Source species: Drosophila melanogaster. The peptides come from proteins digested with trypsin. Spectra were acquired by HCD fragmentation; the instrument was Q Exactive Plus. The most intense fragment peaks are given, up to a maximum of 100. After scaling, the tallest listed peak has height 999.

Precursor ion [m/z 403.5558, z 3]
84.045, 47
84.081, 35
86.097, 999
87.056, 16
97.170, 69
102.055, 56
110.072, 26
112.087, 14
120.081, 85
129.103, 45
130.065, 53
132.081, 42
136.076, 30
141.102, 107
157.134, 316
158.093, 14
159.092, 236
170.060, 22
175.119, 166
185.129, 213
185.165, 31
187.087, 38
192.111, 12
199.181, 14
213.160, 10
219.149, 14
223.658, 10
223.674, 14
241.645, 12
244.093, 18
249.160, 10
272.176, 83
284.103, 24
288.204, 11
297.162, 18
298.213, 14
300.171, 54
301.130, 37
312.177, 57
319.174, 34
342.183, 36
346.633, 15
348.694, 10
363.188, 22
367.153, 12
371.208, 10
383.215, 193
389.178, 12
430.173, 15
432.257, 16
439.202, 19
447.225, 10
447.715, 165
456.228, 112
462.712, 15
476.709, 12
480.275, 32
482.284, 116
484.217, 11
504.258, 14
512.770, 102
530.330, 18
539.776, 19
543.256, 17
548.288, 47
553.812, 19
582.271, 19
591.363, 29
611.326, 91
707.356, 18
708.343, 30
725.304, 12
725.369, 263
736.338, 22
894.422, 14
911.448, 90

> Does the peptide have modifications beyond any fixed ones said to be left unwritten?
No.

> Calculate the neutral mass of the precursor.
1207.646 Da, which is the difference m/z − 1.00728 multiplied by 3.

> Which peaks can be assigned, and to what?
84.05 imm. E-H2O; 86.10 imm. L/I; 87.06 imm. N; 102.06 imm. E; 110.07 imm. H; 112.09 imm. R-NH3; 157.13 a2; 158.09 y1-NH3; 159.09 imm. W; 175.12 y1; 185.13 b2; 192.11 y3^2; 241.65 y4^2; 244.09 int NE; 272.18 int LW-CO; 297.16 y5-H2O^2; 298.21 b3; 300.17 int LW; 301.13 int WN; 312.18 y2; 342.18 y8^3; 363.19 y6^2; 371.21 int ALW; 383.22 y3; 430.17 int WNE; 447.23 y7-H2O^2; 447.72 y7-NH3^2; 456.23 y7^2; 482.28 y4; 504.26 y8-NH3^2; 512.77 y8^2; 539.78 y9-NH3^2; 543.26 int LWNE; 548.29 y9^2; 611.33 y5; 707.36 y6-H2O; 708.34 y6-NH3; 725.37 y6; 894.42 y7-NH3; 911.45 y7

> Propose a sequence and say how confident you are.
  LALWNEVAHR (99%)